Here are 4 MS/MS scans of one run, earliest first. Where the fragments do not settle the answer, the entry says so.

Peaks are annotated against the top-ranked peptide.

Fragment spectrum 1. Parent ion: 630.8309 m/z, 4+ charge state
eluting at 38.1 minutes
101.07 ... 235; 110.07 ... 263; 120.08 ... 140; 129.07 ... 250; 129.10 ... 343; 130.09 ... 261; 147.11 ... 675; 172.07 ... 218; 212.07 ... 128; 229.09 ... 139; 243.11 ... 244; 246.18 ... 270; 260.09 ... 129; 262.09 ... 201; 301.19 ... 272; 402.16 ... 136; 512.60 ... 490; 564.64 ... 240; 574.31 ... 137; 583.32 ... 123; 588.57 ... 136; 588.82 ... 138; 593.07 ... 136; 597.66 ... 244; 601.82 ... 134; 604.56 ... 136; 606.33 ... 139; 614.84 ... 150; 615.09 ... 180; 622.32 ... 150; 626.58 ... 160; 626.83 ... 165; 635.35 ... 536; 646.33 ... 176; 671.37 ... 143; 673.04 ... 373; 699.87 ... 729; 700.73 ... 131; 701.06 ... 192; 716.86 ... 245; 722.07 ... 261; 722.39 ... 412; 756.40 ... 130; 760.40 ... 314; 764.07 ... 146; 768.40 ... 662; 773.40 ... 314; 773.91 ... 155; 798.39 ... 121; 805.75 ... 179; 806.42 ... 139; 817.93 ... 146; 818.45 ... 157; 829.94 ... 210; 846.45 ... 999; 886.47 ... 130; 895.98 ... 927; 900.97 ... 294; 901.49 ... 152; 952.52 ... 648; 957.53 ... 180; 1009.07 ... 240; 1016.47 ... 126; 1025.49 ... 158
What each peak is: y1 = 147.11, y2 = 246.18, y11^2 = 671.37, y12^2 = 699.87, y13^2 = 768.40, y13^3 = 512.60, y14^2 = 817.93, y15^2 = 846.45, y15^3 = 564.64, y16^2 = 895.98, y16^3 = 597.66, y17^2 = 952.52, y17^3 = 635.35, y18^2 = 1009.07, y18^3 = 673.04, y19^3 = 722.07, b2 = 129.07, b3 = 243.11, y1-18 = 129.10, y1-17 = 130.09, b19-17^2 = 1016.47, a2 = 101.07, p-64^4 = 614.84, p-17^4 = 626.58, internal-GN = 172.07, internal-NN = 229.09, internal-NM[Oxidation] = 262.09, imm. H = 110.07, p-64^4+i = 615.09, p-17^4+i = 626.83
Candidates: {"AGNNM[Oxidation]LLVGVHGPRTPC[Carbamidomethyl]EEILVK": 0.99}
Modified residues: oxidation on M5 and carbamidomethylation on C17
Formula: C108H182N32O33S2
Error: -1.7 ppm
Bond coverage: 13 of 22

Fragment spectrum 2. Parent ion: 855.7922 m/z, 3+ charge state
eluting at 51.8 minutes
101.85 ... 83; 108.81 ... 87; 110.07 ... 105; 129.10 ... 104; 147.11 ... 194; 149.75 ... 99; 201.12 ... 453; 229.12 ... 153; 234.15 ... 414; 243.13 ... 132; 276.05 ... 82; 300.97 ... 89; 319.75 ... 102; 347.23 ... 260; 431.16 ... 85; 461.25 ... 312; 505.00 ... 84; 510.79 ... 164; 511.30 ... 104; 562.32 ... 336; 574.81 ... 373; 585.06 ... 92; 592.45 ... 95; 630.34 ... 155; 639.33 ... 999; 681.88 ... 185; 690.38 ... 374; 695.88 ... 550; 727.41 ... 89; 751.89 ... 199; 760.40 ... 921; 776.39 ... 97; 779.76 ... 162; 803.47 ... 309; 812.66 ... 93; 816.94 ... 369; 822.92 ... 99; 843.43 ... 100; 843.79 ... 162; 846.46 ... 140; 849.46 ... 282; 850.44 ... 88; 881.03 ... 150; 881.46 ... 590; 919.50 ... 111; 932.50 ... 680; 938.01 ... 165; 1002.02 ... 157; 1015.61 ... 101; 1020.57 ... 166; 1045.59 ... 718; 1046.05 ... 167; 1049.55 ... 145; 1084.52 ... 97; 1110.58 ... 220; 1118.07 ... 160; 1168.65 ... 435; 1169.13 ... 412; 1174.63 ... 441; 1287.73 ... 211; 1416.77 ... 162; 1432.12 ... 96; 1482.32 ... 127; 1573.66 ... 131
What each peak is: y1 = 147.11, y2 = 234.15, y3 = 347.23, y5 = 562.32, y6 = 690.38, y7 = 803.47, y8 = 932.50, y9 = 1045.59, y10 = 1174.63, y11 = 1287.73, y12 = 1416.77, y16^2 = 919.50, y20^2 = 1168.65, b2 = 229.12, b6 = 727.41, b8^2 = 461.25, b9 = 1020.57, b9^2 = 510.79, b10^2 = 574.81, b11^2 = 639.33, b12^2 = 695.88, b13^2 = 760.40, b14^2 = 816.94, b15^2 = 881.46, b16^2 = 938.01, b17^2 = 1002.02, y1-18 = 129.10, b7-18 = 846.46, b11-18^2 = 630.34, b13-17^2 = 751.89, a2 = 201.12, p-18^3 = 849.46, internal-EL = 243.13, imm. H = 110.07
Candidates: {"EVTQLRHGVQELEIELQSQLSK via the M+1 peak": 0.90}
Modified residues: none
Formula: C110H186N32O38
Bond coverage: 15 of 21

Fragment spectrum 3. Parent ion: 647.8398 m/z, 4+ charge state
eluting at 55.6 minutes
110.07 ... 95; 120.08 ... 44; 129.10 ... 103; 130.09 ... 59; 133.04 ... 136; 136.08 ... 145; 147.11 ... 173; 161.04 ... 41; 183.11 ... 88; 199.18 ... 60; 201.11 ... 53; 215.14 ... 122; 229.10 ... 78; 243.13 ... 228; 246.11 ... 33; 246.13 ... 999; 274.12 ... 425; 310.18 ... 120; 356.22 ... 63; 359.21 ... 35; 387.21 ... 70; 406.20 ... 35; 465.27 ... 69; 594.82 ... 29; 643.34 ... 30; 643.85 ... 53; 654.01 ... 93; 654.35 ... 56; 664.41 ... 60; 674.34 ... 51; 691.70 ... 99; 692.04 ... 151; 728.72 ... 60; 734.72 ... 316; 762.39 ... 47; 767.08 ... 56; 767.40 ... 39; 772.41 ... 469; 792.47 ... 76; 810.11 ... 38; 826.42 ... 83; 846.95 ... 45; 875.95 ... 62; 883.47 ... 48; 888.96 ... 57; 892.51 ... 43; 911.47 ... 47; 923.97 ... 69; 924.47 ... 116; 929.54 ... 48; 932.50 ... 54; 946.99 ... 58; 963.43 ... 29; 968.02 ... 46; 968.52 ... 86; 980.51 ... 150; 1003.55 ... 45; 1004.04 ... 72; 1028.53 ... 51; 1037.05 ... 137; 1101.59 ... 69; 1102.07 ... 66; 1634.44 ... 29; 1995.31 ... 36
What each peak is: y1 = 147.11, y2 = 310.18, y6 = 664.41, y7 = 792.47, y8^2 = 465.27, y10^2 = 594.82, y16^2 = 923.97, y17^2 = 980.51, y17^3 = 654.01, y18^2 = 1037.05, y18^3 = 691.70, y19^2 = 1101.59, y19^3 = 734.72, y20^3 = 772.41, y21^3 = 810.11, b2 = 274.12, b3 = 387.21, y1-18 = 129.10, y1-17 = 130.09, y18-17^2 = 1028.53, a1 = 133.04, a2 = 246.13, a3 = 359.21, p-18^4 = 643.34, internal-IE-28 = 215.14, internal-IE = 243.13, internal-LIE = 356.22, imm. H = 110.07, imm. Y = 136.08, y18^3+i = 692.04, y16^2+i = 924.47
Candidates: {"C[Carbamidomethyl]LIEILASRTNEQMHQLVAAYK": 0.99}
Modified residues: carbamidomethylation on C1
Formula: C112H186N32O34S2
Error: +1.9 ppm
Bond coverage: 12 of 21

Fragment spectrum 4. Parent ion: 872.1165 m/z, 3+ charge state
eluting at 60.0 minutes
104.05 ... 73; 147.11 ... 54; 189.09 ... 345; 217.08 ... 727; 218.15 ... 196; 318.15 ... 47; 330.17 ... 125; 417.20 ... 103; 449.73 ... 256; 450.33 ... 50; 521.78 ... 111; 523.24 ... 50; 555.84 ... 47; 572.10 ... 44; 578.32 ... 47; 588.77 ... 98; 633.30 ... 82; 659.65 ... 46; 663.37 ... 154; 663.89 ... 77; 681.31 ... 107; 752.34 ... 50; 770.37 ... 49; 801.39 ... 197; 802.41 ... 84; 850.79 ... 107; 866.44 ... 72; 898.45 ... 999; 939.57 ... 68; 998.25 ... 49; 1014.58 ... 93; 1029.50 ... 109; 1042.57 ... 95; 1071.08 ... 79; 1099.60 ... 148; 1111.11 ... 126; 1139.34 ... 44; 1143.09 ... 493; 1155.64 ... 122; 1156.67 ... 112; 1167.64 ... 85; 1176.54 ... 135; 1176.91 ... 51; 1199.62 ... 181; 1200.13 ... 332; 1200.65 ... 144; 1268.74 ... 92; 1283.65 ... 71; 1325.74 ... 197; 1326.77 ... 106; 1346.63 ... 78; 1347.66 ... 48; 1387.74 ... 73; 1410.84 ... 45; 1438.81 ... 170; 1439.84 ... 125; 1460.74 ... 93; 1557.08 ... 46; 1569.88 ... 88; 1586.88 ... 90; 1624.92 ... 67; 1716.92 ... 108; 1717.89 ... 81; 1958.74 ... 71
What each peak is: y1 = 147.11, y2 = 218.15, y5 = 633.30, y7 = 801.39, y8 = 898.45, y8^2 = 449.73, y9^2 = 523.24, y10^2 = 588.77, y12 = 1346.63, y19^2 = 1071.08, y20^2 = 1099.60, y21^2 = 1143.09, y22^2 = 1199.62, b2 = 217.08, b3 = 330.17, b4 = 417.20, b10 = 1042.57, b10^2 = 521.78, b11 = 1155.64, b11^2 = 578.32, b12 = 1268.74, b13 = 1325.74, b13^2 = 663.37, b14 = 1438.81, b15 = 1569.88, b16 = 1716.92, y22-64^2 = 1167.64, a2 = 189.09, a14 = 1410.84, p-64^3 = 850.79, p-17^3 = 866.44, internal-PPAHYD = 681.31, imm. M = 104.05, y22^2+i = 1200.13
Candidates: {"SEISGDLARLILGLMM[Oxidation]PPAHYDAK": 0.75, "SEISGDLARLILGLM[Oxidation]MPPAHYDAK": 0.20}
Positional isomers that this scan does not fully resolve.

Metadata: Sample from Homo sapiens. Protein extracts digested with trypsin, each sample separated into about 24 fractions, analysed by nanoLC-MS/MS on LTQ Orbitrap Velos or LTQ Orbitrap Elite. Enzyme used for proteolysis: trypsin. The peptide ions were fragmented by HCD.